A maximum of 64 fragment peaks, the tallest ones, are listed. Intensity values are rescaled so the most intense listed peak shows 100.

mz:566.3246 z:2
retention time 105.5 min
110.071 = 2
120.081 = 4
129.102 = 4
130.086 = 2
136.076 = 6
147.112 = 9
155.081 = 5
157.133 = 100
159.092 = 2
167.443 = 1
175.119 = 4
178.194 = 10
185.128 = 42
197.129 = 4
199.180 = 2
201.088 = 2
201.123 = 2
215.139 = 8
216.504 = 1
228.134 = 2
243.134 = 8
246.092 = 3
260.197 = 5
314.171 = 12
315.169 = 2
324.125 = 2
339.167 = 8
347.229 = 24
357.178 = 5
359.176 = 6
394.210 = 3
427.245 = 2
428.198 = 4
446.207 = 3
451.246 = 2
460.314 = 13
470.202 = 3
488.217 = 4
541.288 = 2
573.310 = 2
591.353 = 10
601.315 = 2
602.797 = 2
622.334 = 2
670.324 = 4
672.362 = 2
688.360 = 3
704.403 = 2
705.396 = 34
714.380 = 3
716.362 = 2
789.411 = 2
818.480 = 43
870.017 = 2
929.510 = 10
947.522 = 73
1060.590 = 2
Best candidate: ALELNMLSLK
Estimated probability: 99%
PTMs: none
Matched intensity: 82%
Backbone bonds with an ion: 8 of 9
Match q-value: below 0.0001
Organism: Homo sapiens
Order not fixed by the main ion series: A1-L2
Interpreted peaks: 129.102 is y1-H2O; 130.086 is y1-NH3; 147.112 is y1; 157.133 is a2; 185.128 is b2; 201.123 is int LS; 215.139 is int LE-CO; 228.134 is int LN; 243.134 is int LE; 246.092 is int NM; 260.197 is y2; 314.171 is b3; 339.167 is int ELN-H2O; 347.229 is y3; 357.178 is int ELN; 359.176 is int LNM; 446.207 is int NMLS; 460.314 is y4; 488.217 is int ELNM; 591.353 is y5; 705.396 is y6; 818.480 is y7; 929.510 is y8-H2O; 947.522 is y8

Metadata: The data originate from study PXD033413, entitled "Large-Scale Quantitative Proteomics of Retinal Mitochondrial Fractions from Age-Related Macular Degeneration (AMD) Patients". Organism of origin: Homo sapiens. Digestion protease: trypsin. The instrument used was Orbitrap Fusion Lumos.